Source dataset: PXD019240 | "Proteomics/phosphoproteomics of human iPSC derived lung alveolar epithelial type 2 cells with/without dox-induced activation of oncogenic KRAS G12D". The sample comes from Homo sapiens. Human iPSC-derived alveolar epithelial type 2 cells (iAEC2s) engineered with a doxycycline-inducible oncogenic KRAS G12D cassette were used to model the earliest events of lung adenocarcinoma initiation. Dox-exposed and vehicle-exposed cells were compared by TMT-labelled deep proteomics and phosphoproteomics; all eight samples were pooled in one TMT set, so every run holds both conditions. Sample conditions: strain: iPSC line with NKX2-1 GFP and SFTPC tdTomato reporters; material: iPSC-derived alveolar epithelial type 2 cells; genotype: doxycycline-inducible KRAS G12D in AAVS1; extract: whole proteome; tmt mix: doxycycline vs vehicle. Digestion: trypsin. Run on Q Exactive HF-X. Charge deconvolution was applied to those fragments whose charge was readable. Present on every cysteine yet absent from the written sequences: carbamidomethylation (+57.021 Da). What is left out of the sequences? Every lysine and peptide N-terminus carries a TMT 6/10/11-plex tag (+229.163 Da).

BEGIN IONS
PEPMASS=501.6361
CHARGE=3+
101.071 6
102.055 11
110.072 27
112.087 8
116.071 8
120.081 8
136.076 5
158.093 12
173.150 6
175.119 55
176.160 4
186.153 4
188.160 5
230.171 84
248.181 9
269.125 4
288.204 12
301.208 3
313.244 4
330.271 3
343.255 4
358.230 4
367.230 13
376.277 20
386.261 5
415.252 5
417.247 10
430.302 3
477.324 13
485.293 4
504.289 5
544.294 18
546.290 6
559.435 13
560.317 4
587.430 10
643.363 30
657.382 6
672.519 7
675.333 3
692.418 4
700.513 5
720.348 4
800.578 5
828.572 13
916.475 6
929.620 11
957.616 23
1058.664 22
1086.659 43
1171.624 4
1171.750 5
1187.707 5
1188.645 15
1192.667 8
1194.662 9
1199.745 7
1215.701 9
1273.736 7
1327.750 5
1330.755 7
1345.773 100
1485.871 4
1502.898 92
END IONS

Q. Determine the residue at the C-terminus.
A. Arginine (R)

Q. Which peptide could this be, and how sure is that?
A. KLQEELER
ID confidence: 99%

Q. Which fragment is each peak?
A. y1 at 175.12 | y3 at 417.25 | y4 at 546.29 | y5 at 675.33 | y7 at 916.48 | b1 at 587.43 | b2 at 700.51 | b3 at 828.57 | b4 at 957.62 | b5 at 1086.66 | b6 at 1199.75 | y1-NH3 at 158.09 | a1 at 559.44 | a2 at 672.52 | a3 at 800.58 | a4 at 929.62 | a5 at 1058.66 | a6 at 1171.75 | precursor at 1502.90 | immonium Q at 101.07 | immonium E at 102.06 | immonium R-NH3 at 112.09 | intact tag at 230.17

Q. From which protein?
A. RING finger protein unkempt homolog (UNK, Q9C0B0), residues 712 to 719.

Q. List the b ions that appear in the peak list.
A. b1, b2, b3, b4, b5 and b6.

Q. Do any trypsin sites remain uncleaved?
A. The count is 1, after K1.